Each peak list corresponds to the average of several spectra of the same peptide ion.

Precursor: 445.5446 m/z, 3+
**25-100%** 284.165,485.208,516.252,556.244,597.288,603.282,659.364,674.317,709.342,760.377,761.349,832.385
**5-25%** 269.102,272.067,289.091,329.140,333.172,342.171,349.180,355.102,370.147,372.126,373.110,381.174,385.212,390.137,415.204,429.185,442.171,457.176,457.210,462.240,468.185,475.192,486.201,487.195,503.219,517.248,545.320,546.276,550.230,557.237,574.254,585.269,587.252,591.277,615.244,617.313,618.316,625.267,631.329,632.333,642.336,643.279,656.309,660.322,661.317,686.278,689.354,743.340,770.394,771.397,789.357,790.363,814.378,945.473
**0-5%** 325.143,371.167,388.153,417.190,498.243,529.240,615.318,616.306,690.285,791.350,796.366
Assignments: y_2 +HK = 284.17; y_3 +M = 415.20; y_4 +T = 516.25; y_5 +S = 603.28; y_6 +A = 674.32; y_7 +S = 761.35; y_7++ = 381.17; y_8 +A = 832.39; y_9 +L = 945.47; b_2 +QC(cam) = 289.09; b_3 +T = 390.14; b_4 +L = 503.22; b_5 +A = 574.25; y_4-H2O = 498.24; y_5-H2O = 585.27; y_6-H2O = 656.31; y_7-H2O = 743.34; y_8-H2O = 814.38; b_2-NH3 = 272.07; b_3-H2O = 372.13; b_3-NH3 = 373.11; b_4-H2O = 485.21; b_4-NH3 = 486.20; b_5-H2O = 556.24; b_5-NH3 = 557.24; b_6-H2O = 643.28; internal-MH = 269.10; internal-TMH = 370.15; internal-STMH = 457.18; y_4 13C = 517.25
Ranking:
1) QC(cam)TLASASTMHK: 0.99
Modified residues: carbamidomethylation on C2
Formula: C53H91N17O19S2
Calculated mass: 1333.6119 Da
Matched intensity: 57%
Bond coverage: 9 of 11
Residues whose order the peaks leave open: Q1-C2, H11-K12

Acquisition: Species sampled: Zea mays. For these spectra the fragmentation method was CID.